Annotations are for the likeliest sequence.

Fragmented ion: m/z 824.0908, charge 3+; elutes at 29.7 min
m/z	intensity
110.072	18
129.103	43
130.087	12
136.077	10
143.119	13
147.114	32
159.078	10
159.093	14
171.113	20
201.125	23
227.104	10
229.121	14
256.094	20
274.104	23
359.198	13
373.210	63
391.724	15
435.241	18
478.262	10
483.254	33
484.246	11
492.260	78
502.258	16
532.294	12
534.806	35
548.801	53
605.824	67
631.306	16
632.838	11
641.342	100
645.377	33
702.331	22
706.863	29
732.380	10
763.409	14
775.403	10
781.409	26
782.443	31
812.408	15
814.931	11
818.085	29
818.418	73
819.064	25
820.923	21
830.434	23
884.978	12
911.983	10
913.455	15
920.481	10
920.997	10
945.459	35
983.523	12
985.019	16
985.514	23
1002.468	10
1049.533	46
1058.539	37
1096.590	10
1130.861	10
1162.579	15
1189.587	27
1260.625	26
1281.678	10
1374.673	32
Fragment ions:
  147.114 y1
  373.210 y3
  502.258 y4
  631.306 y5
  702.331 y6
  830.434 y7
  945.459 y8
  1058.539 y9
  1189.587 y10
  1260.625 y11
  1374.673 y12
  913.455 y16²⁺
  532.294 b4
  645.377 b5
  782.443 b6
  391.724 b6²⁺
  435.241 b7²⁺
  983.523 b8
  492.260 b8²⁺
  1096.590 b9
  548.801 b9²⁺
  605.824 b10²⁺
  1281.678 b11
  641.342 b11²⁺
  706.863 b12²⁺
  763.409 b13²⁺
  820.923 b14²⁺
  884.978 b15²⁺
  920.481 b16²⁺
  985.019 b17²⁺
  1049.533 b18²⁺
  1162.579 b20²⁺
  129.103 y1-H2O
  130.087 y1-NH3
  484.246 y4-H2O
  812.408 y7-H2O
  483.254 b8-H2O²⁺
  632.838 b11-NH3²⁺
  911.983 b16-NH3²⁺
  818.085 prec-H2O³⁺
  818.418 prec-NH3³⁺
  201.125 internal DI-CO
  227.104 internal EP
  229.121 internal DI
  110.072 immonium H
  985.514 b17²⁺ M+1
Match: FRDIIHSNINAMLDKAEEPEK 0.99
Molecular formula: C107H172N30O35S | Theoretical neutral mass: 2469.2322 Da | Explained intensity: 82% | Bond coverage: 16 of 20 | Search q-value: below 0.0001 | From protein: Phage shock protein A (C3Y92_03495, A0A4P6HHU5) | Position in protein: 7-27

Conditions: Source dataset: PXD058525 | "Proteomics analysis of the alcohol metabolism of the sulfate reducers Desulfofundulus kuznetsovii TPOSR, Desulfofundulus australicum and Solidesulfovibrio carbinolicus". Experimental condition: material: cells; genotype: wild type; treatment: electron donor: methanol; dose: 20 mM; medium: sulfate basal medium with cobalt and vitamin B12; time: mid-exponential phase. Protease for the digest: trypsin. The measurements used Orbitrap Exploris 480 as the mass spectrometer and HCD for fragmentation.